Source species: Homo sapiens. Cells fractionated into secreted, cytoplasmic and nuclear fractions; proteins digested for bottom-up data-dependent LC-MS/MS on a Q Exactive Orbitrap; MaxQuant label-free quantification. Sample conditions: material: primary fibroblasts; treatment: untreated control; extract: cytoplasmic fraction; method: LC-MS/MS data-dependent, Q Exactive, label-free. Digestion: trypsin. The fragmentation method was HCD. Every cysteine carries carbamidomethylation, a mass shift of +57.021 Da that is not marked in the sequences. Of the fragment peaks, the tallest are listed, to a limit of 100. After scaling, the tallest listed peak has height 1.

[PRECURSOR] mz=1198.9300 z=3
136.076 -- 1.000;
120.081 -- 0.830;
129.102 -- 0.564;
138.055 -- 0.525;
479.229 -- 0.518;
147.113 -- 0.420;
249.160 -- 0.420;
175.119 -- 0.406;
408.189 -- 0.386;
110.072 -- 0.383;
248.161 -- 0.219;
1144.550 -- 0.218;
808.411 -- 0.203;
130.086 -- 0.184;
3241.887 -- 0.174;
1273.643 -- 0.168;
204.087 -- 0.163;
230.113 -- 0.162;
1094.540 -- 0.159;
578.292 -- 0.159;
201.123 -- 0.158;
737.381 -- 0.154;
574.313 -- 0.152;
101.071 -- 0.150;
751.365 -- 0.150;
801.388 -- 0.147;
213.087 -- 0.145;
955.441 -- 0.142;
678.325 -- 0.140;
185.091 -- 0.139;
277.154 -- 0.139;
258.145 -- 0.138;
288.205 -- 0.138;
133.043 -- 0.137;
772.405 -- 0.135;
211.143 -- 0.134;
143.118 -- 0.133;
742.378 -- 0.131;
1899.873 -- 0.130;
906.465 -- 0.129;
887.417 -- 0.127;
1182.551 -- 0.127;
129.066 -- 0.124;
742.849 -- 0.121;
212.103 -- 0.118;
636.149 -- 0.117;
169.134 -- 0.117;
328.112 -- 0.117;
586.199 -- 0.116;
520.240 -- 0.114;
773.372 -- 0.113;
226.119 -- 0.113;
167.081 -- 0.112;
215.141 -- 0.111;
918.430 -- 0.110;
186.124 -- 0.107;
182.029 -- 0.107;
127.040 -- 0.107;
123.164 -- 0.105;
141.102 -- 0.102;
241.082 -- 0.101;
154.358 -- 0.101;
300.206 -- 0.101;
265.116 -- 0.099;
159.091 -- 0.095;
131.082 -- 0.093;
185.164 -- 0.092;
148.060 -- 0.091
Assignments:
147.113 y1 +K
248.161 y2 +T
408.189 y3 +C
479.229 y4 +A
578.292 y5 +V
906.465 y8 +SQL
1094.540 y10 +ST
258.145 b3 +SVA
772.405 b7
887.417 b8 +D
1144.550 b11 +SGL
801.388 b15++
129.102 y1-H2O
130.086 y1-NH3
1273.643 y24-H2O++
678.325 b13-H2O++
742.849 b14-H2O++
101.071 immonium Q
133.043 immonium C(cam)
Rank 1: SVAQRTEDSGLQTQ(+0.98)VIAAATQCALSTSQLVACTK
Estimated confidence: 0.30
Alternatives: SVAQRTEDSGLQ(+0.98)TQVIAAATQCALSTSQLVACTK, probability 0.30; SVAQRTEDSGLQTQVIAAATQ(+0.98)CALSTSQLVACTK, probability 0.25; SVAQRTEDSGLQTQVIAAATQCALSTSQLVACTK selected as M+1, probability 0.05
Protein match: Talin-1 (TLN1, Q9Y490)
Position in protein: 688-721